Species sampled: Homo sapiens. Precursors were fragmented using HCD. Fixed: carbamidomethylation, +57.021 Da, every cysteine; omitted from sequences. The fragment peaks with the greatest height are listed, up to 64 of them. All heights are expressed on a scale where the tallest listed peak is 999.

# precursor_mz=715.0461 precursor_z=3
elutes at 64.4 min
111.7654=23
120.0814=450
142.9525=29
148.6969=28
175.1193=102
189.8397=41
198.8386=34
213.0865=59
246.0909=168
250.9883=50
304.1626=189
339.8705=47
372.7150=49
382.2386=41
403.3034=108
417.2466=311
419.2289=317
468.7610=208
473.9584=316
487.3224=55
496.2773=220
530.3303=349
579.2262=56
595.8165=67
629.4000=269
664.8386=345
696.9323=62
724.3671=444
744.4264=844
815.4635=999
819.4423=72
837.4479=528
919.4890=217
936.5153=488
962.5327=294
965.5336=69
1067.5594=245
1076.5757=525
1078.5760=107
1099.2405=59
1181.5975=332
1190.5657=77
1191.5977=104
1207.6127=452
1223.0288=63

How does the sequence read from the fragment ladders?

Precursor neutral mass is 2142.116 Da (m/z 715.0461, charge state 3+).

y ions: C-terminus first, starting mass water plus a proton (19.018):
y1 175.1193: +156.1015 = R
y2 304.1626: +129.0433 = E
y3 417.2466: +113.0840 = L/I
y4 530.3303: +113.0837 = L/I
y5 629.4000: +99.0697 = V
y6 744.4264: +115.0264 = D
y7 815.4635: +71.0371 = A
y8 962.5327: +147.0692 = F
y9 1076.5757: +114.0430 = N
y10 1207.6127: +131.0370 = M
From the last y ion to the intact peptide (MH+): 935.51 = a stretch that the mass alone does not identify

b series from the N-terminal end, starting value H+ (1.007):
b2 213.0865: +212.0792 = tentatively D + P, order unknown
b? 496.2773: +283.1908 = a stretch that the mass alone does not identify
b? 724.3671: +228.0898 = tentatively M + P, or N + N, order unknown
b? 837.4479: +113.0808 = L/I
b? 936.5153: +99.0674 = V
b? 1067.5594: +131.0441 = M
b? 1181.5975: +114.0381 = N

That gives (212.0792 Da)(283.1908 Da)(228.0898 Da)LVMNFADVLLER; these steps do not settle the rest. Mass does not tell L from I, so L stands for either.

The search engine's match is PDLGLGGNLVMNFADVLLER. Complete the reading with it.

212.0792 Da is PD, whose residues add up to 212.080.
283.1908 Da is LGL, whose residues add up to 283.190.
228.0898 Da is GGN, whose residues add up to 228.086.
Its calculated mass is 2142.114 Da, and the precursor gives 2142.116.

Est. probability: 99%
Annotated peaks:
* 120.0814 = F immonium
* 175.1193 = y1
* 213.0865 = b2
* 246.0909 = int. MN
* 304.1626 = y2
* 372.7150 = y6(2+)
* 417.2466 = y3
* 496.2773 = b5
* 530.3303 = y4
* 629.4000 = y5
* 724.3671 = b8
* 744.4264 = y6
* 815.4635 = y7
* 819.4423 = b9-H2O
* 837.4479 = b9
* 919.4890 = b10-NH3
* 936.5153 = b10
* 962.5327 = y8
* 1067.5594 = b11
* 1076.5757 = y9
* 1181.5975 = b12
* 1207.6127 = y10